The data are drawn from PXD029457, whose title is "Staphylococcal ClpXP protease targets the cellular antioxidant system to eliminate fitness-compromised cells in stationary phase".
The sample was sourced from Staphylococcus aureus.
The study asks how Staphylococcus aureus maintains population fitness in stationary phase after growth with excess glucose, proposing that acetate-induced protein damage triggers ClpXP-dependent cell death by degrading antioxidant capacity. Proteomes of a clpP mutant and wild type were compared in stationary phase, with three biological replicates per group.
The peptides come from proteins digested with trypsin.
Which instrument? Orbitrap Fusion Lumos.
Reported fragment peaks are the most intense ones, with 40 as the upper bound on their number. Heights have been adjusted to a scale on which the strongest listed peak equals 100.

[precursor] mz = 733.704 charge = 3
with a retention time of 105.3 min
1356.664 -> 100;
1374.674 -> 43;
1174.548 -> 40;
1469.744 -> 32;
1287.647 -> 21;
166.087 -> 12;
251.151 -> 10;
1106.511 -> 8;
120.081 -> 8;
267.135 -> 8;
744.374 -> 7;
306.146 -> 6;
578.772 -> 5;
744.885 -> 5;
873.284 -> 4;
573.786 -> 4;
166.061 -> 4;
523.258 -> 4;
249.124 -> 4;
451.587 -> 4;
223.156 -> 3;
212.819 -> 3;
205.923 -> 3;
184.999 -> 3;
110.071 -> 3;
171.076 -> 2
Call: LHLNDLHDSEISLISTSGTF
Estimated probability: 90%
Other contenders: none
Bonds covered: 9 of 19 | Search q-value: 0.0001 | From protein: UPF0355 protein SAV0387 (SAV0387, Q99WJ2) | Observed mass: 2198.090 Da
Interpreted peaks:
166.09	y1
267.14	y2
1356.66	y13
251.15	b2
523.26	b9++
1174.55	b10
1287.65	b11
1374.67	b12
744.37	b13++
249.12	y2-H2O
306.15	y3-H2O
578.77	b10-H2O++
1469.74	b13-H2O
223.16	a2
110.07	imm(H)
120.08	imm(F)